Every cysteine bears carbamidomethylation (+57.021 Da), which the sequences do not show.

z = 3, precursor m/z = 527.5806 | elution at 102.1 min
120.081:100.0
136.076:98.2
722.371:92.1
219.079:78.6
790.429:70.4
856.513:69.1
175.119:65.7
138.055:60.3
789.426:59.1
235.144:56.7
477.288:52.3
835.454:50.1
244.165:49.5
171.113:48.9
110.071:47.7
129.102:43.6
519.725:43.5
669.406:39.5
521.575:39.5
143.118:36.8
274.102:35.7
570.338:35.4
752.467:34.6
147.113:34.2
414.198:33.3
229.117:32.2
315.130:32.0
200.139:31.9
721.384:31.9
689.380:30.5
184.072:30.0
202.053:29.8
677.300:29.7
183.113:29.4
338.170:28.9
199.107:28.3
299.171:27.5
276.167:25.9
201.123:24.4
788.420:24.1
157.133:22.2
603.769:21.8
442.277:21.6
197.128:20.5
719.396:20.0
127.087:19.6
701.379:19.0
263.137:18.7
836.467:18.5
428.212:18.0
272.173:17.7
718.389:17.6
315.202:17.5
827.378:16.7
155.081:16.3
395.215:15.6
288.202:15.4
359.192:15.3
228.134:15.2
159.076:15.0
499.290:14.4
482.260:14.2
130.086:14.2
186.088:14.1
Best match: QVFGNAHVM[Dioxidation]NFER
Estimated confidence: outside chance, 35%
Competing matches: anything else - favoured, 65%
Measured neutral mass: 1579.720 Da
Peaks accounted for: 175.119 [y1]; 827.378 [y6]; 603.769 [y10 2+]; 677.300 [y11 2+]; 228.134 [b2]; 200.139 [a2]; 521.575 [p-H2O 3+]; 110.071 [imm. H]; 120.081 [imm. F]

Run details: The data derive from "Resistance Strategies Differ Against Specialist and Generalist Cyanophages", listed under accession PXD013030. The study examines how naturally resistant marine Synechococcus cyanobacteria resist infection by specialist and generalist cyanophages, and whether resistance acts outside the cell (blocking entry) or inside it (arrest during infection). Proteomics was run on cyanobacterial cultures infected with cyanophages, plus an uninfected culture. The peptides come from proteins digested with trypsin. The spectra come from Q Exactive, and fragmentation was by HCD.